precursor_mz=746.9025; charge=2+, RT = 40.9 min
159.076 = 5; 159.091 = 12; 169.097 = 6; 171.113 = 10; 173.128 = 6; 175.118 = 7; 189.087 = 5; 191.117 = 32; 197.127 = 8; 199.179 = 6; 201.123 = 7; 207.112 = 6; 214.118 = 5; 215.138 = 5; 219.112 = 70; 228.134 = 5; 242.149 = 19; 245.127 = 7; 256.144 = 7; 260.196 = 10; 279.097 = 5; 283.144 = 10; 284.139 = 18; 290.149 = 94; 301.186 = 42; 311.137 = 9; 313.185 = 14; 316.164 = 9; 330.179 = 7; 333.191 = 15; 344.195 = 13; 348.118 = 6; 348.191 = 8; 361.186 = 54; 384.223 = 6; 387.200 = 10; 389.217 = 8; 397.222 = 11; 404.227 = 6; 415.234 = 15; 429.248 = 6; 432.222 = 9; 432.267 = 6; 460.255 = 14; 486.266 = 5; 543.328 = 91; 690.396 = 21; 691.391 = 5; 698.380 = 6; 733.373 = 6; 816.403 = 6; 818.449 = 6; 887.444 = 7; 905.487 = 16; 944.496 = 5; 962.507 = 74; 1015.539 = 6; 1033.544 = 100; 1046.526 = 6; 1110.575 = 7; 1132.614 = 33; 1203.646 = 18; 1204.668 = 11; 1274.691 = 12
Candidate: AFAAVAGSQFPWLK
Confidence in the match: almost certain
Elemental formula: C73H105N17O17 | Calculated mass: 1491.7874 Da | Precursor mass error: +2.0 ppm | Intensity explained: 73% | Bond coverage: 10 of 13 | Order not shown by the fragments: A1-F2, P11-W12, L13-K14
Explained peaks: [(260.196, "y2"), (543.328, "y4"), (690.396, "y5"), (818.449, "y6"), (905.487, "y7"), (962.507, "y8"), (1033.544, "y9"), (1132.614, "y10"), (1203.646, "y11"), (1274.691, "y12"), (219.112, "b2"), (290.149, "b3"), (361.186, "b4"), (460.255, "b5"), (429.248, "y3-NH3"), (944.496, "y8-H2O"), (1015.539, "y9-H2O"), (191.117, "a2"), (333.191, "a4"), (171.113, "internal-AV"), (228.134, "internal-VAG"), (242.149, "internal-AAV"), (245.127, "internal-FP"), (256.144, "internal-PW-CO"), (284.139, "internal-PW"), (313.185, "internal-AAVA"), (389.217, "internal-FAAV"), (397.222, "internal-PWL"), (159.091, "imm W")]

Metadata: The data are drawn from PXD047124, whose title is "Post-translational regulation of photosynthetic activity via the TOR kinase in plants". Sample species: Nicotiana benthamiana. Sample details: material: leaf; treatment: biotin labelling; extract: streptavidin enrichment of biotinylated proteins. Peptides were generated by digestion with trypsin. The spectra come from Q Exactive, and fragmentation was by HCD.